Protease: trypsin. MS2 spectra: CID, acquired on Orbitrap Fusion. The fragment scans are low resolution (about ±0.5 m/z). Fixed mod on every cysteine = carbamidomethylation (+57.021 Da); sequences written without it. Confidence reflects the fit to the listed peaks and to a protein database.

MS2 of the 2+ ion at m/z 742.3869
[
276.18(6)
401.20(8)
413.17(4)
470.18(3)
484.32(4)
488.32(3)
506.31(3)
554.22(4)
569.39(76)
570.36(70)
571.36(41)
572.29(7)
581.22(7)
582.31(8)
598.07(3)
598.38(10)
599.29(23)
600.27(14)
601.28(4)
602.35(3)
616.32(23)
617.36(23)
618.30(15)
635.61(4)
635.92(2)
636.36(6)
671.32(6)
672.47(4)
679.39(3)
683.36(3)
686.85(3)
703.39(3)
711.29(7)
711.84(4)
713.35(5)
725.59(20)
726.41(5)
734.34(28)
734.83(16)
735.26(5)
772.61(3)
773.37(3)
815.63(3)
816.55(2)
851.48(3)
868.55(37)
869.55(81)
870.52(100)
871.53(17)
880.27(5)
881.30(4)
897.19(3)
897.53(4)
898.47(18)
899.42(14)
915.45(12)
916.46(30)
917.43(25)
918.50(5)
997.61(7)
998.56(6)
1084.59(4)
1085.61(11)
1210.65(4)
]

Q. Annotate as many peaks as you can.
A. 276.18 [y2 +TR], 569.39 [y5 +PPV], 868.55 [y8 +PTT], 401.20 [b4], 488.32 [b5 +S], 616.32 [b6 +Q], 713.35 [b7 +P], 915.45 [b9 +TT], 851.48 [y8-NH3], 470.18 [b5-H2O], 598.38 [b6-H2O], 599.29 [b6-NH3], 897.53 [b9-H2O], 898.47 [b9-NH3]

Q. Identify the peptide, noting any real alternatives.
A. LTGESQPTTPPVTR (99%)